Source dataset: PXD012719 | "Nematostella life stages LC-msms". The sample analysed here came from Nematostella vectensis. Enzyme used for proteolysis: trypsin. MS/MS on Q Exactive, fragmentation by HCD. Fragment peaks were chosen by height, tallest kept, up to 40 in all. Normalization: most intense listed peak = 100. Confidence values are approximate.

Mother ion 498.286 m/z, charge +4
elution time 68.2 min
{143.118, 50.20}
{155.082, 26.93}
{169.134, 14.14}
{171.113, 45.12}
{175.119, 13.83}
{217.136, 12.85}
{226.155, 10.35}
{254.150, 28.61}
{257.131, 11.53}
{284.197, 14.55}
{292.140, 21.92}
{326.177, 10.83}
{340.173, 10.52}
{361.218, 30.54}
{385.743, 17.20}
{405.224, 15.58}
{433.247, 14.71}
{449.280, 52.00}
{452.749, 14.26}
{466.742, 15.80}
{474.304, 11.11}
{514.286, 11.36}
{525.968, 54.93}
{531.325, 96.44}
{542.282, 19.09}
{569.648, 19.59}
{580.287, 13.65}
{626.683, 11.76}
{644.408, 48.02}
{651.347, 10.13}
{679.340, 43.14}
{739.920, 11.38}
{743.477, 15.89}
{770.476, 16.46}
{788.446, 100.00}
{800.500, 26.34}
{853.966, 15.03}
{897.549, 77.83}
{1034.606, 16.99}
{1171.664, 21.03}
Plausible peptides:
* IGIMPGHIHHPGVIGIVSR (99%)
PTMs: none; Intensity explained: 82%; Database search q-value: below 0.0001; Neutral mass: 1989.115 Da; Order not shown by the fragments: I1-G2, G6-I8, V17-S18
Marked peaks:
mz,ion
788.446,y15++
531.325,y5
897.549,y9
525.968,y15+++
449.280,y9++
143.118,a2
644.408,y6
171.113,b2
679.340,int PGHIHH
361.218,y3
254.150,int PGV
155.082,int PG
800.500,y8
292.140,int PGH
1171.664,y11
569.648,y16+++
542.282,int PGHIH
1034.606,y10
743.477,y7
405.224,int PGHI
853.966,y16++
284.197,b3
175.119,y1
739.920,y14++
474.304,y4